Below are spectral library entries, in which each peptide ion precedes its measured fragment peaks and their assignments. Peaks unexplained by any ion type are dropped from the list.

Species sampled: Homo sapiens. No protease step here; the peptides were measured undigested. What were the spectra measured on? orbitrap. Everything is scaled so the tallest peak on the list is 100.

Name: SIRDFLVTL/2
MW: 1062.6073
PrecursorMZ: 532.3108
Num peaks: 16
74.06 29 T immonium
86.10 52 L/I immonium
120.08 6 F immonium
132.10 29 y1
173.13 5 a2
201.12 11 b2
215.14 8 y2-H2O
233.15 74 y2
472.25 4 b4
619.32 10 b5
704.41 32 a6
732.40 83 b6
803.48 56 a7
831.47 100 b7
914.51 7 b8-H2O
932.52 24 b8
Match probability: 0.99

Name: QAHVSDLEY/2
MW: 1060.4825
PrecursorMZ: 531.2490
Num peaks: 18
84.04 14 E-H2O immonium
86.10 68 L/I immonium
102.06 43 E immonium
110.07 16 H immonium
136.08 61 Y immonium
182.08 100 y1
293.11 32 y2-H2O
337.16 14 b3
419.20 8 b4-NH3
436.23 11 b4
620.28 22 b6-H2O
621.26 23 b6-NH3
638.29 38 b6
733.36 9 b7-H2O
734.35 9 b7-NH3
751.37 42 b7
863.39 9 b8-NH3
880.41 17 b8
Match probability: 0.99

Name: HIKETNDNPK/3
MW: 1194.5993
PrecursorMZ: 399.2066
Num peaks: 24
84.04 3 E-H2O immonium
84.08 48 K-NH3 immonium
86.10 4 L/I immonium
102.06 3 E immonium
110.07 27 H immonium
129.10 59 y1-H2O
130.09 5 y1-NH3
147.11 6 y1
223.16 8 a2
226.16 11 y2-H2O
244.17 15 y2
245.64 3 b4-H2O++
251.15 7 b2
254.65 5 b4++
358.21 4 y3
476.73 4 b8++
587.28 8 y5
688.32 7 y6
817.37 3 y7
838.41 9 b7
935.42 8 b8-NH3
945.46 18 y8
1058.55 5 y9
1195.61 100 prec
Match probability: 0.99

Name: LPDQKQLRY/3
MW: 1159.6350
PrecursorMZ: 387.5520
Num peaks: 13
136.08 100 Y immonium
185.09 14 int PD-CO
213.09 27 int PD
338.18 11 y2
451.27 24 y3
562.30 15 y4-NH3
579.33 54 y4
707.42 42 y5
818.46 30 y6-NH3
835.48 48 y6
933.48 21 y7-NH3
950.51 74 y7
1047.56 30 y8
Match probability: 0.99